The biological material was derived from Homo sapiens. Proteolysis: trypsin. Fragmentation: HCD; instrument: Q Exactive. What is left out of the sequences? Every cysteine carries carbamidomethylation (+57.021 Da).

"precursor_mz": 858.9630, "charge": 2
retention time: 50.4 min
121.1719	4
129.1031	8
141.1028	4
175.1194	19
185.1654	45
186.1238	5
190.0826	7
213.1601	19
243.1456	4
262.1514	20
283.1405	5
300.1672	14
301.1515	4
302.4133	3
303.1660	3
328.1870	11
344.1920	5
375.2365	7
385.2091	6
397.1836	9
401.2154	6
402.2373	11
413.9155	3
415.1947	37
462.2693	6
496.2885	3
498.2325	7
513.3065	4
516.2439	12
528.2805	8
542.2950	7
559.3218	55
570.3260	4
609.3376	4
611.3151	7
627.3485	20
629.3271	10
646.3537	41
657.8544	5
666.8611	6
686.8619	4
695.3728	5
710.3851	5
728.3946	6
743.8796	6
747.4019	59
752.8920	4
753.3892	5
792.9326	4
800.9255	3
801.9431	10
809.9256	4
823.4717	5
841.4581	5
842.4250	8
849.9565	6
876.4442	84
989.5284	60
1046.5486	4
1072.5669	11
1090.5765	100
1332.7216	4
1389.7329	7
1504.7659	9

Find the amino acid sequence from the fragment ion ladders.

The neutral mass is 1715.911 Da for the 2+ precursor at m/z 858.9630.

The y-ion series, read from the C-terminus, with a start of 19.018 (water plus a proton):
y1 175.1194: +156.1016 = R
y2 262.1514: +87.0320 = S
y3 375.2365: +113.0851 = L/I
y4 462.2693: +87.0328 = S
y5 559.3218: +97.0525 = P
y6 646.3537: +87.0319 = S
y7 747.4019: +101.0482 = T
y8 876.4442: +129.0423 = E
y9 989.5284: +113.0842 = L/I
y10 1090.5765: +101.0481 = T
y? 1332.7216: +242.1451 = tentatively E + L/I, or K + N, order unknown
y? 1389.7329: +57.0113 = G
y? 1504.7659: +115.0330 = D
From the end of the y ladder to the whole peptide (MH+): 212.15 = tentatively L/I + V, order unknown

b series | from N-terminus | start H+ (1.007):
b2 213.1601: +212.1528 = tentatively L/I + V, order unknown
b3 328.1870: +115.0269 = D
b4 385.2091: +57.0221 = G
b? 627.3485: +242.1394 = tentatively E + L/I, or K + N, order unknown
b? 728.3946: +101.0461 = T

The steps fix [gap 212.1528]DG[gap 242.1394]TLETSPSLSR, where a mass stands for residues that they leave open. L stands for leucine or isoleucine, which have the same mass.

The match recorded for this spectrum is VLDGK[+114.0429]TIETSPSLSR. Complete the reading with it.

VL weighs 212.152, for the gap of 212.1528.
K[+114.0429] weighs 242.138, for the gap of 242.1394.
The whole peptide comes to 1715.905 Da, against 1715.911 measured.

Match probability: 99%
Peaks accounted for: 175.1194 -> y1+; 185.1654 -> a2+; 213.1601 -> b2+; 262.1514 -> y2+; 300.1672 -> internal-GK[+114.0429]; 328.1870 -> b3+; 344.1920 -> internal-K[+114.0429]T; 375.2365 -> y3+; 385.2091 -> b4+; 401.2154 -> internal-GK[+114.0429]T; 415.1947 -> internal-DGK[+114.0429]; 462.2693 -> y4+; 516.2439 -> internal-DGK[+114.0429]T; 528.2805 -> internal-LDGK[+114.0429]; 542.2950 -> y5-NH3+; 559.3218 -> y5+; 609.3376 -> b5-H2O+; 627.3485 -> b5+; 629.3271 -> y6-NH3+; 646.3537 -> y6+; 657.8544 -> y11-H2O++; 666.8611 -> y11++; 686.8619 -> y12-NH3++; 695.3728 -> y12++; 710.3851 -> b6-H2O+; 728.3946 -> b6+; 743.8796 -> y13-H2O++; 747.4019 -> y7+; 752.8920 -> y13++; 753.3892 -> y13++ isotope; 823.4717 -> b7-H2O+; 849.9565 -> prec-H2O++; 876.4442 -> y8+; 989.5284 -> y9+; 1072.5669 -> y10-H2O+; 1090.5765 -> y10+; 1332.7216 -> y11+; 1389.7329 -> y12+; 1504.7659 -> y13+